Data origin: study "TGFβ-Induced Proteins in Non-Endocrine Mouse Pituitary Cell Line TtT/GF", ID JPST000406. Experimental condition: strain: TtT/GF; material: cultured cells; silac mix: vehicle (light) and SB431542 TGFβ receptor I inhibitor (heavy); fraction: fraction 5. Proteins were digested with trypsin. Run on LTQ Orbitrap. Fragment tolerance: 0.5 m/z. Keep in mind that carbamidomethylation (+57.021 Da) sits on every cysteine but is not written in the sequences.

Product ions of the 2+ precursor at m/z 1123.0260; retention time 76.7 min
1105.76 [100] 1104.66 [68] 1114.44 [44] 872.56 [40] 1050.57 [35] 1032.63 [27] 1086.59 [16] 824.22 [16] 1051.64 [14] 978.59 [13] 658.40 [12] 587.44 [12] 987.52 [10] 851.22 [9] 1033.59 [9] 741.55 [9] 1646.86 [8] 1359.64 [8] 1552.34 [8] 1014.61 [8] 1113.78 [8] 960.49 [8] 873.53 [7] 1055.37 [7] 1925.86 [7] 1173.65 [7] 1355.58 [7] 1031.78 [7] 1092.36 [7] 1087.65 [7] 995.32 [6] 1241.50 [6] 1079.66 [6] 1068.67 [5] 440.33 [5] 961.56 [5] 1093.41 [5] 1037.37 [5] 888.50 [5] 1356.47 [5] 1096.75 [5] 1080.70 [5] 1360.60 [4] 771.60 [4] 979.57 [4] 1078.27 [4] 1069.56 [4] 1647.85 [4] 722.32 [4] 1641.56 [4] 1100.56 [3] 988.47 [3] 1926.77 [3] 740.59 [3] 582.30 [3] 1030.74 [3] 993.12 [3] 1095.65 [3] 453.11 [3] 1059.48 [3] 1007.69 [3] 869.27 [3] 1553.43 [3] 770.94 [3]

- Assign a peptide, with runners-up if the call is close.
  QGAGGVEGTEWWDTLAFHQR (prob. 0.99)

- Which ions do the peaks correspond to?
  y3 at 440.33 | y4 at 587.44 | y5 at 658.40 | y6 at 771.60 | y7 at 872.56 | y8 at 987.52 | y9 at 1173.65 | y10 at 1359.64 | y13 at 1646.86 | y13^2 at 824.22 | y14^2 at 888.50 | y18^2 at 1030.74 | b7-17 at 582.30 | b12-17 at 1241.50 | b13-18 at 1355.58 | b18-17 at 1925.86 | p-18^2 at 1114.44 | y7 iso1 at 873.53 | y8 iso1 at 988.47 | b13-18 iso1 at 1356.47 | y10 iso1 at 1360.60 | y13 iso1 at 1647.85 | b18-17 iso1 at 1926.77

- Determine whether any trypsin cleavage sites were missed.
  No site was missed.